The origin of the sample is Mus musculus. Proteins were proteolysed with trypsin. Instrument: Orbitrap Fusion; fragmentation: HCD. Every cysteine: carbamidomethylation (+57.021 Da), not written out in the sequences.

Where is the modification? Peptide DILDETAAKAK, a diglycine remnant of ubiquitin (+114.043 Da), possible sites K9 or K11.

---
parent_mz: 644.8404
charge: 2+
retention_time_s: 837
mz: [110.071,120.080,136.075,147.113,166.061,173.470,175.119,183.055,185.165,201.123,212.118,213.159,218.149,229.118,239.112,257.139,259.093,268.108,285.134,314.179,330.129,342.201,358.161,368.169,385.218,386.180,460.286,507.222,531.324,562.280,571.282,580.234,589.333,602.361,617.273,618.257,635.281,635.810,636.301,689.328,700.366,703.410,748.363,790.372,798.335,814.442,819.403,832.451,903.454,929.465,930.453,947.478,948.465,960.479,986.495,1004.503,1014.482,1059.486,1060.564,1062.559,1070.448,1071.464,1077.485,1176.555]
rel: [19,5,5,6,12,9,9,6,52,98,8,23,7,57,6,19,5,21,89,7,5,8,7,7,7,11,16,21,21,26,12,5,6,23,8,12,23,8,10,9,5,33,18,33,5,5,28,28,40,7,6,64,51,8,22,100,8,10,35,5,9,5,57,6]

It sits on K9: DILDETAAK[+114.0429]AK. Checked against y1 at 147.113 and y2 at 218.149: K9 fits, no fit for K11.

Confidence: almost certain
Assigned peaks:
147.11 → y1
201.12 → a2
218.15 → y2
229.12 → b2
342.20 → b3
358.16 → internal LDE
385.22 → internal AAK[+114.0429]
460.29 → y3
531.32 → y4
602.36 → y5
703.41 → y6
814.44 → y7-H2O
832.45 → y7
929.47 → y8-H2O
930.45 → y8-NH3
947.48 → y8
1060.56 → y9